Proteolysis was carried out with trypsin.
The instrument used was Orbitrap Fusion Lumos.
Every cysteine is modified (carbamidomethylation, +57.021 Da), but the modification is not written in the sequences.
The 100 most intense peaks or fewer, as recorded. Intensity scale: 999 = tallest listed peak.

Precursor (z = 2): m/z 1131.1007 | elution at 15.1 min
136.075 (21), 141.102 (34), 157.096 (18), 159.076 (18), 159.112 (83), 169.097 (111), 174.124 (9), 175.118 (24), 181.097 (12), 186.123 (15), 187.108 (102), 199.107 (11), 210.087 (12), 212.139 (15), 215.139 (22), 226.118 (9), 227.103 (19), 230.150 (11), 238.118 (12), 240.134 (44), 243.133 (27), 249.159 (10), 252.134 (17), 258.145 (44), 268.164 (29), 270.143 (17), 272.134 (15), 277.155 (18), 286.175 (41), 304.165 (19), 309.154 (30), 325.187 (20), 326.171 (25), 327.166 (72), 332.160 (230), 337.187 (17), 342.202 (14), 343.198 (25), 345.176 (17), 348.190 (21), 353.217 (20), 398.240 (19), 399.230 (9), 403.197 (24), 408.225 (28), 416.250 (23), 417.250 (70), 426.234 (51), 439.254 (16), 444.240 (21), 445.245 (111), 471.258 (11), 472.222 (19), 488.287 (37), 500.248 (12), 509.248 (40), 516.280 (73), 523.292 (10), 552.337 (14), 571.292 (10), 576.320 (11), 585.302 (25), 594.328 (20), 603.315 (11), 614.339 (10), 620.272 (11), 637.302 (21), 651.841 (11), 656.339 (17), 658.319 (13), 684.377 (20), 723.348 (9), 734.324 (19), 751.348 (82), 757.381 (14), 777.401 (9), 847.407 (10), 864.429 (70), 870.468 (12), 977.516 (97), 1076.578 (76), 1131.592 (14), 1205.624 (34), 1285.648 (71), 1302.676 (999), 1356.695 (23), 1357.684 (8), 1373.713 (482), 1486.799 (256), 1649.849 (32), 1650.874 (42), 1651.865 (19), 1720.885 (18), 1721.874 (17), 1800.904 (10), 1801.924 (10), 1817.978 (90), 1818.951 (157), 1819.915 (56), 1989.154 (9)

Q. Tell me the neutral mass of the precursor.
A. Computed: 2260.187 Da. Method: (m/z − 1.00728) × 2.

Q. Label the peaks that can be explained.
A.
m/z 136.075: immonium Y
m/z 157.096: internal-VG
m/z 159.076: internal-GT
m/z 159.112: a2
m/z 169.097: b2-H2O
m/z 175.118: y1
m/z 181.097: internal-TP-H2O
m/z 187.108: b2
m/z 199.107: internal-TP
m/z 227.103: internal-PE
m/z 240.134: internal-VGT-H2O
m/z 249.159: internal-YL-CO
m/z 252.134: internal-TPA-H2O
m/z 258.145: internal-VGT
m/z 268.164: b3-H2O
m/z 270.143: internal-TPA
m/z 272.134: y2-NH3
m/z 277.155: internal-YL
m/z 286.175: b3
m/z 325.187: b4-H2O
m/z 326.171: internal-PEV
m/z 327.166: internal-GTPA
m/z 332.160: internal-PAY
m/z 342.202: internal-EVL
m/z 343.198: b4
m/z 348.190: internal-AYL
m/z 416.250: a5
m/z 426.234: b5-H2O
m/z 439.254: internal-PEVL
m/z 444.240: b5
m/z 445.245: internal-PAYL
m/z 509.248: y4
m/z 516.280: internal-PAYLA
m/z 523.292: b6-H2O
m/z 552.337: internal-PEVLL
m/z 594.328: b7-H2O
m/z 603.315: y10^2+
m/z 620.272: y5-NH3
m/z 637.302: y5
m/z 651.841: y11^2+
m/z 734.324: y6-NH3
m/z 751.348: y6
m/z 757.381: b8-H2O
m/z 847.407: y7-NH3
m/z 864.429: y7
m/z 870.468: b9-H2O
m/z 977.516: y8
m/z 1076.578: y9
m/z 1205.624: y10
m/z 1285.648: y11-NH3
m/z 1302.676: y11
m/z 1356.695: y12-NH3
m/z 1373.713: y12
m/z 1486.799: y13
m/z 1649.849: y14
m/z 1720.885: y15
m/z 1800.904: y16-NH3

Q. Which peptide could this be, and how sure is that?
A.
  SVVGTPAYLAPEVLLNQGYNR - high, 99%